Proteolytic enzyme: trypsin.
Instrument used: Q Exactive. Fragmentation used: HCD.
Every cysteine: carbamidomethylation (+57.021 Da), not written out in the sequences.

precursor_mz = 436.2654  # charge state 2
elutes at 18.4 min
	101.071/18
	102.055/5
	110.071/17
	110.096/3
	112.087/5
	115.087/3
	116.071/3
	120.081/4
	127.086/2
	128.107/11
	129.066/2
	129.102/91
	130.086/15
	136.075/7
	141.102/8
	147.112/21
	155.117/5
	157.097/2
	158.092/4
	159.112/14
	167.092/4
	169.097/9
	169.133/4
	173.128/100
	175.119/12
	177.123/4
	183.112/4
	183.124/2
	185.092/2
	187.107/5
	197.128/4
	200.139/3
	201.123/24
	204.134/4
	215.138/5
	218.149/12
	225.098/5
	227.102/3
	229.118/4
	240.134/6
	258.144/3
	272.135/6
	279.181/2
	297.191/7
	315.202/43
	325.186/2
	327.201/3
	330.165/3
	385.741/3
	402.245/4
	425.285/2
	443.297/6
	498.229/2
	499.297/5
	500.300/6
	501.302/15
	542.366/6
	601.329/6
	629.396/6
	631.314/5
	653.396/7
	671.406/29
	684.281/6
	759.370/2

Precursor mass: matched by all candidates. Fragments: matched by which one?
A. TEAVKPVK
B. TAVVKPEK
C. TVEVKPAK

Option C.

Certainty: 0.99
Assigned peaks:
m/z 147.112: y1
m/z 218.149: y2
m/z 315.202: y3
m/z 443.297: y4
m/z 542.366: y5
m/z 671.406: y6
m/z 385.741: y7^2
m/z 201.123: b2
m/z 330.165: b3
m/z 129.102: y1-H2O
m/z 130.086: y1-NH3
m/z 200.139: y2-H2O
m/z 297.191: y3-H2O
m/z 425.285: y4-H2O
m/z 653.396: y6-H2O
m/z 327.201: y6-H2O^2
m/z 183.112: b2-H2O
m/z 173.128: a2
m/z 141.102: internal PA-CO
m/z 169.097: internal PA
m/z 229.118: internal VE
m/z 102.055: imm. E